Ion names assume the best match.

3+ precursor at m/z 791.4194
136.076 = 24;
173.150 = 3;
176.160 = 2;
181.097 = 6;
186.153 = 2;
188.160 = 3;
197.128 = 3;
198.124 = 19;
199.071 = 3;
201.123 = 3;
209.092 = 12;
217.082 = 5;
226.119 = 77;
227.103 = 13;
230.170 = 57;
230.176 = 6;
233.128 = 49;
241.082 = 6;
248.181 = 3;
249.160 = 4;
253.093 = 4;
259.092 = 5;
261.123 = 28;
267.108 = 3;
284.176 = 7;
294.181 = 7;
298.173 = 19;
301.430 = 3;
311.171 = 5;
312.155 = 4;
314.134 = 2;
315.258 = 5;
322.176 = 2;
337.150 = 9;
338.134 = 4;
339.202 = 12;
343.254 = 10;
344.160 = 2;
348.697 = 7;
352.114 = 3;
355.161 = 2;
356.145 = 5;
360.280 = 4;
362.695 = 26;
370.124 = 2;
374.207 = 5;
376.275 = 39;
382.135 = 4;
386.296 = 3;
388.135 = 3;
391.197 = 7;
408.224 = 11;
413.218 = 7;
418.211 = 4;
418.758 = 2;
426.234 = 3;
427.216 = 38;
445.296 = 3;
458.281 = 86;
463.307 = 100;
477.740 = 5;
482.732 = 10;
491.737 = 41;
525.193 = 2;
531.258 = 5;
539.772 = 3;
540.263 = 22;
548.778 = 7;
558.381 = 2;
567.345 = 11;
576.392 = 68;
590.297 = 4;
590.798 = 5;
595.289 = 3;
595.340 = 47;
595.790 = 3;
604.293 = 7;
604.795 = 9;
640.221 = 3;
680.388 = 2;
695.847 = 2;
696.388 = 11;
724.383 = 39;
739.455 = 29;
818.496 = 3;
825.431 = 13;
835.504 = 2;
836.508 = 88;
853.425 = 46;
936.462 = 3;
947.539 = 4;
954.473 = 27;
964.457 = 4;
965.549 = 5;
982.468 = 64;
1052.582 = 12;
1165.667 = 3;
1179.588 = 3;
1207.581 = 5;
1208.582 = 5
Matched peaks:
376.275: y1
463.307: y2
576.392: y3
739.455: y4
836.508: y5
418.758: y5^2+
965.549: y6
1052.582: y7
1165.667: y8
343.254: b1
458.281: b2
595.340: b3
298.173: b3^2+
724.383: b4
362.695: b4^2+
853.425: b5
427.216: b5^2+
982.468: b6
491.737: b6^2+
540.263: b7^2+
1207.581: b8
604.293: b8^2+
445.296: y2-H2O
558.381: y3-H2O
818.496: y5-H2O
947.539: y6-H2O
418.211: b5-H2O^2+
964.457: b6-H2O
482.732: b6-H2O^2+
531.258: b7-H2O^2+
595.289: b8-H2O^2+
315.258: a1
567.345: a3
696.388: a4
825.431: a5
954.473: a6
1179.588: a8
198.124: int PQ-CO
199.071: int SE-H2O
201.123: int LS
209.092: int EP-H2O
217.082: int SE
226.119: int PQ
227.103: int EP
233.128: int PY-CO
241.082: int EE-H2O
253.093: int DH
259.092: int EE
261.123: int PY
267.108: int HE
314.134: int SEP
337.150: int EPQ-H2O
338.134: int EEP-H2O
339.202: int PQL
355.161: int EPQ
356.145: int EEP
370.124: int EEE-H2O
374.207: int PYL
382.135: int DHE
388.135: int EEE
426.234: int PQLS
525.193: int HEEE
136.076: immonium Y
230.170: cleaved tag
595.790: b8-H2O^2+ isotope
604.795: b8^2+ isotope
1208.582: b8 isotope
Peptide: [TMT6plex]-LDHEEEPQLSEPYLSK[TMT6plex]
Certainty: very strong
Mods: a TMT 6/10/11-plex tag on the N-terminus and a TMT 6/10/11-plex tag on K16
Chemical formula: C100[13C]8H168N22[15N]2O35
Monoisotopic mass: 2371.2313 Da
Precursor error: +2.1 ppm
Matched intensity: 90%
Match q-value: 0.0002
Protein's organism: Mus musculus

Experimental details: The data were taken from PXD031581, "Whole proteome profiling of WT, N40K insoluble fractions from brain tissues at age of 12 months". Sample from Mus musculus. Conditions of this sample: run type: fraction series; material: hippocampus; time: 12 months of age; extract: RIPA-insoluble fraction (8 M urea, 2% SDS); tmt mix: wild type and N40K transgenic; fraction: 28. Cleavage enzyme: trypsin. The instrument in this experiment was Q Exactive HF; ions were fragmented by HCD.